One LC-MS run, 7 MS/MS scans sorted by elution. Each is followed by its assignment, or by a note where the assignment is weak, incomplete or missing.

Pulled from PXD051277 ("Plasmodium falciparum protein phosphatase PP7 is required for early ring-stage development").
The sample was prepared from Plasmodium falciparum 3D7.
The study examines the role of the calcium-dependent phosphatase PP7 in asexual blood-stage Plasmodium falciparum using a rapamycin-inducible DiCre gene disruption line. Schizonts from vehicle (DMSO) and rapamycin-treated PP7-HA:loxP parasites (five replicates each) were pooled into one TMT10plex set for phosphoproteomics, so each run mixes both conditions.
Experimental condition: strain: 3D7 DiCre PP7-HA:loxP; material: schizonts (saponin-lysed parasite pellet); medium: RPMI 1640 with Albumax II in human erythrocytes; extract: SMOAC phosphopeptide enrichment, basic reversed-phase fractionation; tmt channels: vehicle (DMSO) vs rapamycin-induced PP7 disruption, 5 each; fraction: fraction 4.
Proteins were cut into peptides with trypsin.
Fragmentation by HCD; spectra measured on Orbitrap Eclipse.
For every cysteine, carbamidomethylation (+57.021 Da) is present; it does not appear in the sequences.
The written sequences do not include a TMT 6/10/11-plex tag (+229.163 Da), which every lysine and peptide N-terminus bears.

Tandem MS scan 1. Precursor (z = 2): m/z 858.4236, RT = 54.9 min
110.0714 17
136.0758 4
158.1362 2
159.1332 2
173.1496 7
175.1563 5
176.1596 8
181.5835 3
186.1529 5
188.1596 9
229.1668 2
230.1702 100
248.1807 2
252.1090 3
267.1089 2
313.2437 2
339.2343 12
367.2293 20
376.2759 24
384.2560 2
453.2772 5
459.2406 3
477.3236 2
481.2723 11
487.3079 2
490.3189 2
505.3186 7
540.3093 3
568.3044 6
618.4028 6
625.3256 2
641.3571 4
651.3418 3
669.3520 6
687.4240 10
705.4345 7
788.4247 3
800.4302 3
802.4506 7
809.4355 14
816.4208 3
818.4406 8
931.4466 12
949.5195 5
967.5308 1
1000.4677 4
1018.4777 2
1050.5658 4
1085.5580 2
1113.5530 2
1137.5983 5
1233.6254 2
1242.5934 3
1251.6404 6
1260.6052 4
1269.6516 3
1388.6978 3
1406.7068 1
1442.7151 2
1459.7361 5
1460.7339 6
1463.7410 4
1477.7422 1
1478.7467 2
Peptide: HNSTFDS[Phospho]LEK
Match confidence: high
Chemical formula: C66[13C]8H117N16[15N]2O26P
Monoisotopic mass: 1714.8333 Da
Identified fragments: 376.28 [y1] | 505.32 [y2] | 618.40 [y3] | 367.23 [b1] | 481.27 [b2] | 568.30 [b3] | 669.35 [b4] | 816.42 [b5] | 931.45 [b6] | 487.31 [y2-H2O] | 687.42 [y4-H3PO4] | 802.45 [y5-H3PO4] | 949.52 [y6-H3PO4] | 1050.57 [y7-H3PO4] | 1137.60 [y8-H3PO4] | 1251.64 [y9-H3PO4] | 651.34 [b4-H2O] | 1000.47 [b7-H3PO4] | 1113.55 [b8-H3PO4] | 1242.59 [b9-H3PO4] | 339.23 [a1] | 453.28 [a2] | 540.31 [a3] | 641.36 [a4] | 788.42 [a5] | 809.44 [prec-H3PO4^2] | 110.07 [imm. H] | 230.17 [cleaved tag]

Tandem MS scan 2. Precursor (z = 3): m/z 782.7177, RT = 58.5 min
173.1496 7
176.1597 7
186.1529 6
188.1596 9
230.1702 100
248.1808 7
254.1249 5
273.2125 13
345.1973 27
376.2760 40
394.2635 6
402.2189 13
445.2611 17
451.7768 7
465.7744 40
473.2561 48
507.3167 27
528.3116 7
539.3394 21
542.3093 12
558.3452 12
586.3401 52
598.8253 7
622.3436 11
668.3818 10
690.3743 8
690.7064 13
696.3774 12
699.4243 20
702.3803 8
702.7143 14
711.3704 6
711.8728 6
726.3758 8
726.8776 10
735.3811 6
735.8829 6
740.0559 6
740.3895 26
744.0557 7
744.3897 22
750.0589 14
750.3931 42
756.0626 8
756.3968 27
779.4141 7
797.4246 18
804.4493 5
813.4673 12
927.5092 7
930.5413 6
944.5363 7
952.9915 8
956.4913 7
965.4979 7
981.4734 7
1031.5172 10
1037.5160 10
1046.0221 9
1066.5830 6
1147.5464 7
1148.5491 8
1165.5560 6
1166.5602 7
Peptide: DGAIINNRPSS[Phospho]DEEYK
Match confidence: medium
Next best: DGAIINNRPS[Phospho]SDEEYK, very low
Identified fragments under the best match: 376.28 [y1] | 539.34 [y2] | 668.38 [y3] | 797.42 [y4] | 345.20 [b1] | 402.22 [b2] | 473.26 [b3] | 586.34 [b4] | 699.42 [b5] | 813.47 [b6] | 927.51 [b7] | 542.31 [b8^2] | 779.41 [y4-H2O] | 981.47 [y6-H3PO4] | 1165.56 [y8-H3PO4] | 1066.58 [b8-NH3] | 726.38 [b12-H3PO4^2] | 445.26 [a3] | 558.35 [a4] | 750.06 [prec-H3PO4^3] | 230.17 [cleaved tag] | 726.88 [b12-H3PO4^2 13C] | 1166.56 [y8-H3PO4 13C]

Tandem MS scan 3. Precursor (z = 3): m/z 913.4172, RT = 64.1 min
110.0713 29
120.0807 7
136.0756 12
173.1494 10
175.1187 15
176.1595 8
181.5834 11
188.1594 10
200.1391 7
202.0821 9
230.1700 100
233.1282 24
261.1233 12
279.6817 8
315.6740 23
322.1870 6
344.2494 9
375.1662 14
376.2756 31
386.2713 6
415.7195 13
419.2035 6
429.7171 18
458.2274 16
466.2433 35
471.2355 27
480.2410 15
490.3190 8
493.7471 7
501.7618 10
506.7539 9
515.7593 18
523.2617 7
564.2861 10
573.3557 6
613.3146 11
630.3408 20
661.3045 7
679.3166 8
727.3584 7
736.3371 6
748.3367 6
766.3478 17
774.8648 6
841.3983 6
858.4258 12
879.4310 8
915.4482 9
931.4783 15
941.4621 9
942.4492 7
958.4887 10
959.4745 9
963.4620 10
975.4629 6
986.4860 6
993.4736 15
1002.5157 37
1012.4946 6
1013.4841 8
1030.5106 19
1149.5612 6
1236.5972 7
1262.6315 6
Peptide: REDNNTAPYNSGVNLSSS[Phospho]SNFR
Match confidence: low
Next best: REDNNTAPYNSGVNLSS[Phospho]SSNFR, very low; REDNNTAPYNSGVNLS[Phospho]SSSNFR, very low
Identified fragments under the best match: 175.12 [y1] | 322.19 [y2] | 523.26 [y4] | 386.27 [b1] | 630.34 [b3] | 315.67 [b3^2] | 858.43 [b5] | 429.72 [b5^2] | 959.47 [b6] | 480.24 [b6^2] | 1030.51 [b7] | 515.76 [b7^2] | 564.29 [b8^2] | 774.86 [b12^2] | 419.20 [y3-NH3] | 679.32 [y6-H3PO4] | 766.35 [y7-H3PO4] | 879.43 [y8-H3PO4] | 993.47 [y9-H3PO4] | 1149.56 [y11-H3PO4] | 1236.60 [y12-H3PO4] | 613.31 [b3-NH3] | 727.36 [b4-NH3] | 841.40 [b5-NH3] | 941.46 [b6-H2O] | 942.45 [b6-NH3] | 471.24 [b6-H2O^2] | 1012.49 [b7-H2O] | 1013.48 [b7-NH3] | 506.75 [b7-H2O^2] | 931.48 [a6] | 1002.52 [a7] | 202.08 [int NS] | 233.13 [int PY-CO] | 261.12 [int PY] | 375.17 [int PYN] | 120.08 [imm. F] | 136.08 [imm. Y] | 230.17 [cleaved tag]

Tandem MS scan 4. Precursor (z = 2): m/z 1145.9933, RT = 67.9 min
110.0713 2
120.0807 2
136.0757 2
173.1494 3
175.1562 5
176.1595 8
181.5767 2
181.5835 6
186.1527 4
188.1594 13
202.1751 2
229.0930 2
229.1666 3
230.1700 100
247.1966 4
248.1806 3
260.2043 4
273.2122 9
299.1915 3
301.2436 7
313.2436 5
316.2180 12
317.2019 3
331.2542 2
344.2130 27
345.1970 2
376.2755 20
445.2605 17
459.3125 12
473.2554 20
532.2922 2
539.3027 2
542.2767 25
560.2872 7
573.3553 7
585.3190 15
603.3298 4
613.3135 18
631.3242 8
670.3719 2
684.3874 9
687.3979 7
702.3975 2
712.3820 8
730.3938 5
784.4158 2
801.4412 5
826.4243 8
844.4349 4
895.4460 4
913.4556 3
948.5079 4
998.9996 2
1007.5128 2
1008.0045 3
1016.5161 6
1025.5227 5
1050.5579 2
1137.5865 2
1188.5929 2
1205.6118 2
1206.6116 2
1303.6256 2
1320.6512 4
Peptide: NESAVNS[Phospho]S[Phospho]TFNNNM[Oxidation]K
Match confidence: low
Next best: NESAVNS[Phospho]ST[Phospho]FNNNM[Oxidation]K, very low; NESAVNSS[Phospho]T[Phospho]FNNNM[Oxidation]K, very low
Identified fragments under the best match: 376.28 [y1] | 344.21 [b1] | 473.26 [b2] | 560.29 [b3] | 631.32 [b4] | 730.39 [b5] | 844.43 [b6] | 459.31 [y2-CH4SO] | 573.36 [y3-CH4SO] | 687.40 [y4-CH4SO] | 801.44 [y5-CH4SO] | 948.51 [y6-CH4SO] | 542.28 [b3-H2O] | 613.31 [b4-H2O] | 712.38 [b5-H2O] | 826.42 [b6-H2O] | 913.46 [b7-H3PO4] | 316.22 [a1] | 445.26 [a2] | 532.29 [a3] | 603.33 [a4] | 702.40 [a5] | 120.08 [imm. F] | 230.17 [cleaved tag]

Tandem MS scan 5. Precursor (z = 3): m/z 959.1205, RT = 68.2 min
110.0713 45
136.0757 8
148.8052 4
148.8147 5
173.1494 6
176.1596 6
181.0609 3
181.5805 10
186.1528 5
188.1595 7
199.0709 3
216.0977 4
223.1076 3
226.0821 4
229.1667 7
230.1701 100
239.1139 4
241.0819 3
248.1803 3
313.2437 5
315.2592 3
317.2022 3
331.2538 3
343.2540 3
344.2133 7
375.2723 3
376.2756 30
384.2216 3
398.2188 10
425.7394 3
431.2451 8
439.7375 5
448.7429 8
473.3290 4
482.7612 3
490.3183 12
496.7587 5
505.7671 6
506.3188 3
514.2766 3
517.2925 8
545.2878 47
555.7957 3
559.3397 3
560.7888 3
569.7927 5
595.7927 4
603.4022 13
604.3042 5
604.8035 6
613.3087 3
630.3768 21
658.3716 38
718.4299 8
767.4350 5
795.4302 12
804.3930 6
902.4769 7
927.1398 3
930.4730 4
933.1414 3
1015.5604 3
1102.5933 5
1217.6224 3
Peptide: NSNIHTNQSYTADSIS[Phospho]DDLNK
Match confidence: fairly high
Next best: NSNIHTNQSYTADS[Phospho]ISDDLNK, very low
Chemical formula: C111[13C]8H190N31[15N]2O47P
Monoisotopic mass: 2874.3439 Da
Identified fragments under the best match: 376.28 [y1] | 490.32 [y2] | 603.40 [y3] | 718.43 [y4] | 344.21 [b1] | 431.25 [b2] | 545.29 [b3] | 658.37 [b4] | 795.43 [b5] | 398.22 [b5^2] | 448.74 [b6^2] | 505.77 [b7^2] | 569.79 [b8^2] | 613.31 [b9^2] | 902.48 [y6-H3PO4] | 1015.56 [y7-H3PO4] | 1102.59 [y8-H3PO4] | 1217.62 [y9-H3PO4] | 439.74 [b6-H2O^2] | 496.76 [b7-H2O^2] | 560.79 [b8-H2O^2] | 604.30 [b9-H2O^2] | 517.29 [a3] | 630.38 [a4] | 767.44 [a5] | 216.10 [int TN] | 239.11 [int HT] | 110.07 [imm. H] | 136.08 [imm. Y] | 230.17 [cleaved tag] | 604.80 [b9-H2O^2 13C]

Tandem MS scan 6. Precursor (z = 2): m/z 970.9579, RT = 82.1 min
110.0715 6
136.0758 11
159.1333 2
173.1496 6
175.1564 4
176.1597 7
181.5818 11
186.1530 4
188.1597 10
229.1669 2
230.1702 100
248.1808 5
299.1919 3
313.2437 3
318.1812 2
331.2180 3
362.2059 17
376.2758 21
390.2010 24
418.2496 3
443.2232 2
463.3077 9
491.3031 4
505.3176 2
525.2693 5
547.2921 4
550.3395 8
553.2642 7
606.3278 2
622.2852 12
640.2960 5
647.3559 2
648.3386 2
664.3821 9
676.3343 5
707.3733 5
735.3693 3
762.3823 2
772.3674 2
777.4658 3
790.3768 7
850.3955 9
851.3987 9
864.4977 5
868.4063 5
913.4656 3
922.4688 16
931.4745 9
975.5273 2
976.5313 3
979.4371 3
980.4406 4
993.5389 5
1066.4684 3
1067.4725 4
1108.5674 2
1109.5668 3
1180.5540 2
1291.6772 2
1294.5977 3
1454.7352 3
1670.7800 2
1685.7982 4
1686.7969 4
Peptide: CYS[Phospho]IDESLNSSK
Match confidence: high
Chemical formula: C73[13C]8H132N17[15N]2O31PS
Monoisotopic mass: 1939.9004 Da
Identified fragments: 376.28 [y1] | 463.31 [y2] | 550.34 [y3] | 664.38 [y4] | 777.47 [y5] | 864.50 [y6] | 993.54 [y7] | 1108.57 [y8] | 390.20 [b1] | 553.26 [b2] | 647.36 [y4-NH3] | 975.53 [y7-H2O] | 622.29 [b3-H3PO4] | 735.37 [b4-H3PO4] | 850.40 [b5-H3PO4] | 979.44 [b6-H3PO4] | 1066.47 [b7-H3PO4] | 362.21 [a1] | 525.27 [a2] | 136.08 [imm. Y] | 230.17 [cleaved tag] | 851.40 [b5-H3PO4 13C] | 976.53 [y7-H2O 13C] | 1109.57 [y8 13C]

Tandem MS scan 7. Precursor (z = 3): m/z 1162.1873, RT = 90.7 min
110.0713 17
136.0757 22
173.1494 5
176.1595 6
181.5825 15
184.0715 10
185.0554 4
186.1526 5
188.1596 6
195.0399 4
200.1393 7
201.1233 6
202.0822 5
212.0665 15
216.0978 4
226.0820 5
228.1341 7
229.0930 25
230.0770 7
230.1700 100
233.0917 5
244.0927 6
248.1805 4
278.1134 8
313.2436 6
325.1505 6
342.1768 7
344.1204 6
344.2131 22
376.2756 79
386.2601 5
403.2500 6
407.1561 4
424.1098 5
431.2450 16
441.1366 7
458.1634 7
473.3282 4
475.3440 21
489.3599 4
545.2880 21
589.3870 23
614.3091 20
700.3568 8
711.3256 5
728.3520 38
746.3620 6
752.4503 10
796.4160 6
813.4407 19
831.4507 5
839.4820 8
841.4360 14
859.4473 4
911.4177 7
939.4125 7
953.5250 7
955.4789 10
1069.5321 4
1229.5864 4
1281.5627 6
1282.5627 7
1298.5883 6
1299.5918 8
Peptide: NSNS[Phospho]NINNNDINNIYNECDNSYNVK
Match confidence: high
Chemical formula: C134[13C]8H221N40[15N]2O56PS
Monoisotopic mass: 3483.5404 Da
Identified fragments: 376.28 [y1] | 475.34 [y2] | 589.39 [y3] | 752.45 [y4] | 839.48 [y5] | 953.53 [y6] | 344.21 [b1] | 431.25 [b2] | 545.29 [b3] | 939.41 [b6] | 614.31 [b4-H3PO4] | 728.35 [b5-H3PO4] | 841.44 [b6-H3PO4] | 955.48 [b7-H3PO4] | 1069.53 [b8-H3PO4] | 1298.59 [b10-H3PO4] | 403.25 [a2] | 911.42 [a6] | 184.07 [int SN-H2O] | 200.14 [int NI-CO] | 202.08 [int SN] | 216.10 [int NE-CO] | 226.08 [int NE-H2O] | 228.13 [int NI] | 229.09 [int NN] | 230.08 [int ND] | 244.09 [int NE] | 278.11 [int YN] | 342.18 [int NIN] | 344.12 [int NND] | 407.16 [int YNE] | 458.16 [int NNND] | 136.08 [imm. Y] | 230.17 [cleaved tag] | 1299.59 [b10-H3PO4 13C]